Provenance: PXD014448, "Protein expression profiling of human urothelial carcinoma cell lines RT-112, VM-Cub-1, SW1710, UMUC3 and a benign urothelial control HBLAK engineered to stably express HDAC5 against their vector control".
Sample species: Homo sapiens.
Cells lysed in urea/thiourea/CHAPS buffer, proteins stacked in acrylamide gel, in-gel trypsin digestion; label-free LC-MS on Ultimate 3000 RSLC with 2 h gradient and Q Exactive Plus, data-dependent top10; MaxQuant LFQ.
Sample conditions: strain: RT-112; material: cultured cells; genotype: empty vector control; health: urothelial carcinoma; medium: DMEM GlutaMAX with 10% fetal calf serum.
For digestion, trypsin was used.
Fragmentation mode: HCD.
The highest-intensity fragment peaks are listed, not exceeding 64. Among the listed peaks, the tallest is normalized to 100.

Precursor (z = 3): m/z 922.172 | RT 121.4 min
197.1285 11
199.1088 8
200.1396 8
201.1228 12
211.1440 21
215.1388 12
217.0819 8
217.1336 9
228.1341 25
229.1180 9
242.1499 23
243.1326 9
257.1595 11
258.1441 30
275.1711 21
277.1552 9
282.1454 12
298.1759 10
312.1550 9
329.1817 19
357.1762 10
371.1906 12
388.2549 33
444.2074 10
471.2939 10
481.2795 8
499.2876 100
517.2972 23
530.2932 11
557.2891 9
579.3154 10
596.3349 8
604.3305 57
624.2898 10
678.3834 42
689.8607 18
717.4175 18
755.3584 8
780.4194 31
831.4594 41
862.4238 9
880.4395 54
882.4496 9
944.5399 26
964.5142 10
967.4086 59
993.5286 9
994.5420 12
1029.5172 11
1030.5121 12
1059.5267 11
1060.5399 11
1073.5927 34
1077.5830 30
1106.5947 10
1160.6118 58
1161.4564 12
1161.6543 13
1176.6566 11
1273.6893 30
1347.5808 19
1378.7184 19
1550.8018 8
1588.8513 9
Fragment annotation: b5 (499.2876), y10 (1160.6118), y5 (604.3305), y7 (831.4594), y9 (1073.5927), y3 (388.2549), b8 (780.4194), b2 (258.1441), b11 (1077.5830), y11 (1273.6893), y8 (944.5399), int. LN (228.1341), int. IQ (242.1499), y4 (517.2972), y2 (275.1711), b14 (1378.7184), y6 (717.4175), b14++ (689.8607), int. SL (201.1228), int. EIQ (371.1906), int. PPS (282.1454), int. EL-CO (215.1388), b11-H2O++ (530.2932), b12 (1176.6566), y2-H2O (257.1595), int. PSL (298.1759), b10 (964.5142), int. ELN (357.1762), a5 (471.2939), b6-NH3 (579.3154), int. SELN (444.2074), int. DL (229.1180), int. EL (243.1326), y14 (1588.8513), b6 (596.3349), int. SE (217.0819), b5-H2O (481.2795), int. LN-CO (200.1396)
ID: KEGLAPPSPSLVSDLLSELNISEIQK
Probability: 99%
Modified residues: none | Elemental formula: C122H206N30O42 | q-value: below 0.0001 | Protein's organism: Homo sapiens | Neutral mass: 2763.494 Da